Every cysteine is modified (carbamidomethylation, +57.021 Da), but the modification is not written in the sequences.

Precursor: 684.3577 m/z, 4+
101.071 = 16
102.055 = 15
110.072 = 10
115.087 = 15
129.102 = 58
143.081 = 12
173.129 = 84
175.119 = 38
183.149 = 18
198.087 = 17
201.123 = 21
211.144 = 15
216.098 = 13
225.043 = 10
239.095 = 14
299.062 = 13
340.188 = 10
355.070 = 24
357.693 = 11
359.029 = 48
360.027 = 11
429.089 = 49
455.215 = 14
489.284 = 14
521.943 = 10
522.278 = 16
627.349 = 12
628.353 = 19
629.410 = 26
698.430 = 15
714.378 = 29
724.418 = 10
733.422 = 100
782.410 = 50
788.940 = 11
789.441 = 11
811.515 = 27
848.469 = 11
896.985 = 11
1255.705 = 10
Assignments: -
Candidate sequences: unidentified

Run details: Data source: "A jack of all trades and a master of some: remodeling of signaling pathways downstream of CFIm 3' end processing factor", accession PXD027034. Sample species: Homo sapiens. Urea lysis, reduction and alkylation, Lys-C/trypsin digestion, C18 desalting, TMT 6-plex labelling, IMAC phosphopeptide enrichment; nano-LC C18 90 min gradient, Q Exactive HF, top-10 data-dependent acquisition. Sample details: material: cultured cells (cell line). Run on Q Exactive HF.